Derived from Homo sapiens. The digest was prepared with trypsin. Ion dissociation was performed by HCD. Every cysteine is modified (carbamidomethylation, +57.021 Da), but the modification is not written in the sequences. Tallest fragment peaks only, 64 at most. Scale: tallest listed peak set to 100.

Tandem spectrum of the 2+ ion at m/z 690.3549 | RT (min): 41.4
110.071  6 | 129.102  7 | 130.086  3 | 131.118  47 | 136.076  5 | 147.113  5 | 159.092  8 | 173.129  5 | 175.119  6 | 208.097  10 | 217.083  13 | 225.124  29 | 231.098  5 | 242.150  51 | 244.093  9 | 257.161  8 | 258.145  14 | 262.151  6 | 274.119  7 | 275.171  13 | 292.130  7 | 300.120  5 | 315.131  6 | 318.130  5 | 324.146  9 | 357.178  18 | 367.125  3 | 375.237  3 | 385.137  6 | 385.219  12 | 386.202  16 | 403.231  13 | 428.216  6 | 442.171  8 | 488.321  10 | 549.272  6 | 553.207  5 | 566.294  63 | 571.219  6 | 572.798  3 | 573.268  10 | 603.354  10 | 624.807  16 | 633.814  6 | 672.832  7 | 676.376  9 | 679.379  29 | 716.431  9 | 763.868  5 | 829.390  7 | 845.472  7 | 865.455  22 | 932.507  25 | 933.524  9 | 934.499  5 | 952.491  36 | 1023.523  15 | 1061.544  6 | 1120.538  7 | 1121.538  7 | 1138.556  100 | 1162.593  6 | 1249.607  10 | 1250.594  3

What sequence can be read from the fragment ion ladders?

The precursor ion (m/z 690.3549, charge 2+) has a neutral mass of 1378.695 Da.

Reading from the C-terminal end, the y series starts at water plus a proton (19.018):
y1 147.113: +128.095 = K
y2 275.171: +128.058 = Q
y3 403.231: +128.060 = Q
y4 566.294: +163.063 = Y
y5 679.379: +113.085 = L/I
y6 865.455: +186.076 = W
y7 952.491: +87.036 = S
y8 1023.523: +71.032 = A
y9 1138.556: +115.033 = maybe D
Mass difference, last y ion to MH+: 241.15 = tentatively L/I + Q, order unknown

For the b series, read from the N-terminus and start from a proton (1.007):
b2 242.150: +241.143 = tentatively L/I + Q, order unknown
b3 357.178: +115.028 = maybe D
b4 428.216: +71.038 = A

The steps fix {241.143}{115.028}ASWLYQQK, where a mass stands for residues that they leave open. Each L may be isoleucine.

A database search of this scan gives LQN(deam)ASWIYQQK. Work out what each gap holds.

LQ accounts for the 241.143 gap (calc. 241.143).
N(deam) accounts for the 115.028 gap (calc. 115.027).
Peptide mass: 1378.688 Da (calculated).

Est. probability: 99%
Peak identities:
147.11,y(1) +K
275.17,y(2) +Q
403.23,y(3) +Q
566.29,y(4) +Y
679.38,y(5) +I
865.46,y(6) +W
952.49,y(7) +S
1023.52,y(8) +A
1138.56,y(9) +N(deam)
633.81,y(10)++ +Q
242.15,b(2) +LQ
357.18,b(3) +N(deam)
428.22,b(4) +A
129.10,y(1)-H2O
130.09,y(1)-NH3
257.16,y(2)-H2O
258.15,y(2)-NH3
385.22,y(3)-H2O
386.20,y(3)-NH3
549.27,y(4)-NH3
1120.54,y(9)-H2O
1121.54,y(9)-NH3
624.81,y(10)-H2O++
225.12,b(2)-NH3
244.09,int QN(deam)
274.12,int SW
292.13,int YQ
315.13,int QN(deam)A
136.08,imm. Y
159.09,imm. W